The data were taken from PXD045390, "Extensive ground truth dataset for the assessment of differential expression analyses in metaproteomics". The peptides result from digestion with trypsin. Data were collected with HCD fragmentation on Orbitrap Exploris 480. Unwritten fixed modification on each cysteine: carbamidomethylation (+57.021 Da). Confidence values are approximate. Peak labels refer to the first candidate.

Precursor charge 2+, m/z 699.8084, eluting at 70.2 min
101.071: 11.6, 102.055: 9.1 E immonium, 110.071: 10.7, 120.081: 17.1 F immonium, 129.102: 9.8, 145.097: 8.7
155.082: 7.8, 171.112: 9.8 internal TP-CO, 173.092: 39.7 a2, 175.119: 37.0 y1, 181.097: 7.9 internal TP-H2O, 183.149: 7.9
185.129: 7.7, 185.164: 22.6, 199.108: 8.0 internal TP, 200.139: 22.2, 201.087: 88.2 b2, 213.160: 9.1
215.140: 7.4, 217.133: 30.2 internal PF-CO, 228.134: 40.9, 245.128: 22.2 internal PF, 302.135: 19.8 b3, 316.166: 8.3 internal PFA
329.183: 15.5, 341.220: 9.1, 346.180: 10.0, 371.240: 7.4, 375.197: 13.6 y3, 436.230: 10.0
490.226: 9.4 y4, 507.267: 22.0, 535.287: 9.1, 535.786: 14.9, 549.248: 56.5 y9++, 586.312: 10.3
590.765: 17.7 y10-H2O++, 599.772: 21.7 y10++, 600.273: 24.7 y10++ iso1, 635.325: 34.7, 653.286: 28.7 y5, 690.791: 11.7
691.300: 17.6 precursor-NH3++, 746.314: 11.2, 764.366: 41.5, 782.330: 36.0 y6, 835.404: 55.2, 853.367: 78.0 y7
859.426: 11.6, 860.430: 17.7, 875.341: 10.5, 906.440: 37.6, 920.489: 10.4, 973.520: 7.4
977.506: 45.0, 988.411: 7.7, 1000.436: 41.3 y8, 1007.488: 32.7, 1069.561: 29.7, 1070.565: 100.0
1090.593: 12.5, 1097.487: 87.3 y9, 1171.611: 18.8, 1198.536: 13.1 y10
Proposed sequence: AETPFAEYDAER
Certainty: almost certain
Mods: none
Calculated mass: 1397.6099 Da
Precursor error: -5.5 ppm
Intensity explained: 49%
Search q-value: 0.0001